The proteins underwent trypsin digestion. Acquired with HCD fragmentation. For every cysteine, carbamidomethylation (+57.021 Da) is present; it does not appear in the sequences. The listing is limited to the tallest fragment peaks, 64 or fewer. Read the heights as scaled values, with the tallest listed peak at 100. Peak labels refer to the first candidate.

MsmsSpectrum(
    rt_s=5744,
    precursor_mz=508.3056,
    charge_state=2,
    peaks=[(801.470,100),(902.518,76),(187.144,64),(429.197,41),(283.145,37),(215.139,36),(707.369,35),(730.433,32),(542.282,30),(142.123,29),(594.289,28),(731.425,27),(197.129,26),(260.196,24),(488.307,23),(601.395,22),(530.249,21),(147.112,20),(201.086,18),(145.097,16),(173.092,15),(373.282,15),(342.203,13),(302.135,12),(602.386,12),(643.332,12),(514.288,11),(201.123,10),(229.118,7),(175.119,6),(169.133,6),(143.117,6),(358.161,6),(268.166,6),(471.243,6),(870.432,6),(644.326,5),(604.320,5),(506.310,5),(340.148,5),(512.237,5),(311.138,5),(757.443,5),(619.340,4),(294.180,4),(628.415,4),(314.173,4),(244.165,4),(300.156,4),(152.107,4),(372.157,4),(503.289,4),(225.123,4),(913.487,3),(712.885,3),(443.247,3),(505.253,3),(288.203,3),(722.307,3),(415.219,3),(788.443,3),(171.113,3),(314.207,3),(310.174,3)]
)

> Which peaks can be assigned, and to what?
{"y1 +K": 147.112, "y2 +I": 260.196, "y3 +I": 373.282, "y4 +D": 488.307, "y5 +I": 601.395, "y6 +E": 730.433, "y7 +A": 801.470, "y8 +T": 902.518, "b2 +IT": 215.139, "b4 +AE": 415.219, "b6 +ID": 643.332, "y8-NH3²⁺": 443.247, "b2-H2O": 197.129, "b3-H2O": 268.166, "a2": 187.144, "internal-TA-CO": 145.097, "internal-TA": 173.092, "internal-AE": 201.086, "internal-ID-CO": 201.123, "internal-ID": 229.118, "internal-TAE": 302.135, "internal-AEI": 314.173, "internal-EID-H2O": 340.148, "internal-IDI": 342.203, "internal-EID": 358.161, "internal-AEID": 429.197, "internal-EIDI": 471.243}

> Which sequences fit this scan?
#1 ITAEIDIIK [0.99]

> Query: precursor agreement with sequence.
The mass error is +0.5 ppm, as the calculated m/z is 508.3053.

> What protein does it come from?
Uncharacterized protein (B9G79_09460, A0A1Z3N8I8, Bdellovibrio bacteriovorus), residues 103 to 111 (other genes whose proteins hold it: 3).

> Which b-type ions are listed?
b2, b4 and b6.

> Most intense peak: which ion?
You are looking at y7 at m/z 801.470, which corresponds to the last 7 residues (AEIDIIK), charge 1+.